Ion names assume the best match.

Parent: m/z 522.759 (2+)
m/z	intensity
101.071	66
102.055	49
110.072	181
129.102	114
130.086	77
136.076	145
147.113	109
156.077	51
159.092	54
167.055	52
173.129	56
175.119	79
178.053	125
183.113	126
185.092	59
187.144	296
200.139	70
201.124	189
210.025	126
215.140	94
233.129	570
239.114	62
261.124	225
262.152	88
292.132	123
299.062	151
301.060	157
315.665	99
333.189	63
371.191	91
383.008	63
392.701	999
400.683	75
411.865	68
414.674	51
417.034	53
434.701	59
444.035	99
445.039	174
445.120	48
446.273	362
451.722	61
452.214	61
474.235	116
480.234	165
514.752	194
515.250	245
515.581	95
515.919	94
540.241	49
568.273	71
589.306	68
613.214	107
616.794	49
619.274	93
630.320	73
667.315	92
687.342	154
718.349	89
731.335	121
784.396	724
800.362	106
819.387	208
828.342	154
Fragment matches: 175.119 is y1+ +R; 262.152 is y2+ +S; 333.189 is y3+ +A; 630.320 is y6+ +PEA; 315.665 is y6++; 687.342 is y7+ +G; 784.396 is y8+ +P; 392.701 is y8++; 474.235 is y9++ +Y; 261.124 is b2+ +PY; 233.129 is a2+; 452.214 is internal PGPEA; 102.055 is imm. E; 136.076 is imm. Y
Top candidate: PYPGPEAASR (almost certain)
Molecular formula: C46H69N13O15
Monoisotopic mass: 1043.5036 Da
Explained intensity: 38%
Backbone bonds with an ion: 7 of 9
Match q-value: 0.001
Observed mass: 1043.503 Da
Residues whose order the peaks leave open: P5-A7

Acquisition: The sample was taken from Rattus norvegicus. Conditions of this sample: strain: Sprague-Dawley; material: primary hippocampal neurons; extract: streptavidin pull-down of biotinylated proteins. The proteins had been digested by trypsin. Which fragmentation method? HCD.